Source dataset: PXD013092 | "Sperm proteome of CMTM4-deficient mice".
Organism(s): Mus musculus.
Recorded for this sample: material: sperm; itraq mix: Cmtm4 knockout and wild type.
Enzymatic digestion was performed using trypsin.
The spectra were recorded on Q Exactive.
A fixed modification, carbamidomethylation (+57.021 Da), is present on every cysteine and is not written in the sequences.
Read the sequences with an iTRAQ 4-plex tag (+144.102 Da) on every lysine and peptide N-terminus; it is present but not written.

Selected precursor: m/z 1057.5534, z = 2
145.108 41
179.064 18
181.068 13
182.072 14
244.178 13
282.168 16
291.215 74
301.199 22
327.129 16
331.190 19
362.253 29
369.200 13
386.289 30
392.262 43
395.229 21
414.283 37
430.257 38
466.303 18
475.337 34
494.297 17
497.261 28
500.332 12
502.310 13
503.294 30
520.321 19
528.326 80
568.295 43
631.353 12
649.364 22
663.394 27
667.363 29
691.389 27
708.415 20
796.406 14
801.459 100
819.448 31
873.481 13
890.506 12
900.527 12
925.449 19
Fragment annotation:
ion	m/z
tag ion	145.108
b1	282.168
y1	291.215
b2	369.200
y2	392.262
b3	497.261
y3-H2O	502.310
y3-NH3	503.294
y3	520.321
b4	568.295
y4-H2O	631.353
y4	649.364
b5	667.363
b6	796.406
y6-NH3	873.481
y6	890.506
b7	925.449
Rank 1: HSQAVEELADQLEQTK
Chance of being right: 0.99
Runners-up: nothing close
Modifications: only the fixed ones
Chemical formula: C84[13C]6H148N24[15N]2O32
Calculated monoisotopic mass: 2113.0895 Da
Explained intensity: 40%
Backbone bonds with an ion: 12 of 15
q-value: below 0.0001
Precursor neutral mass: 2113.092 Da